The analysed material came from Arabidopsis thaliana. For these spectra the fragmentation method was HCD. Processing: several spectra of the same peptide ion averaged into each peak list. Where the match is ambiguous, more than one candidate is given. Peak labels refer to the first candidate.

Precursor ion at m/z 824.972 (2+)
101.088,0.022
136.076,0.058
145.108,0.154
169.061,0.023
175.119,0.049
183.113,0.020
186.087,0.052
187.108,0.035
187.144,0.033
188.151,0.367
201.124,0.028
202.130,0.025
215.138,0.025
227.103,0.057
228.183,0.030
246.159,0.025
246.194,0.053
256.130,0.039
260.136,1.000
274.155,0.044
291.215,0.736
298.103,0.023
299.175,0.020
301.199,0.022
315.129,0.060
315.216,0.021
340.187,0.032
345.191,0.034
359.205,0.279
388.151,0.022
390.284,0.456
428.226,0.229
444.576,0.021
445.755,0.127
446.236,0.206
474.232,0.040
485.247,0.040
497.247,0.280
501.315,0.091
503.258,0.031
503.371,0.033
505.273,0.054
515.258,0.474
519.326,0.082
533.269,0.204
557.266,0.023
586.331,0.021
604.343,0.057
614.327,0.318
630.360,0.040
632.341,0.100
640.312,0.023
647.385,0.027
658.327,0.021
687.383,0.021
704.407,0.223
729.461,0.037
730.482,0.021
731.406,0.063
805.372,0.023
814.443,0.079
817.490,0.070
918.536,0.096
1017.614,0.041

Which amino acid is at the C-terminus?
K (lysine).

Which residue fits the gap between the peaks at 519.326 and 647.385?
The interval measures 128.059 and matches glutamine (Q), residue mass 128.059.

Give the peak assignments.
291.215	y(1) +K[iTRAQ4plex]
390.284	y(2) +V
519.326	y(3) +E
647.385	y(4) +Q
704.407	y(5) +G
817.490	y(6) +I
918.536	y(7) +T
1017.614	y(8) +V
260.136	b(1) +[iTRAQ4plex]-D
359.205	b(2) +V
446.236	b(3) +S
533.269	b(4) +S
632.341	b(5) +V
731.406	b(6) +V
501.315	y(3)-H2O
630.360	y(4)-NH3
687.383	y(5)-NH3
428.226	b(3)-H2O
515.258	b(4)-H2O
614.327	b(5)-H2O
814.443	b(7)-H2O
505.273	a(4)
604.343	a(5)
183.113	VT-H2O internal
186.087	GQ internal
187.108	VS internal
187.144	TI-CO internal
201.124	VT internal
215.138	TI internal
299.175	IGQ internal
315.129	GQE internal
145.108	cleaved tag

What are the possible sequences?
[iTRAQ4plex]-DVSSVVTIGQEVK[iTRAQ4plex]
Confidence in the match: 99%
Lower-ranked matches: nothing close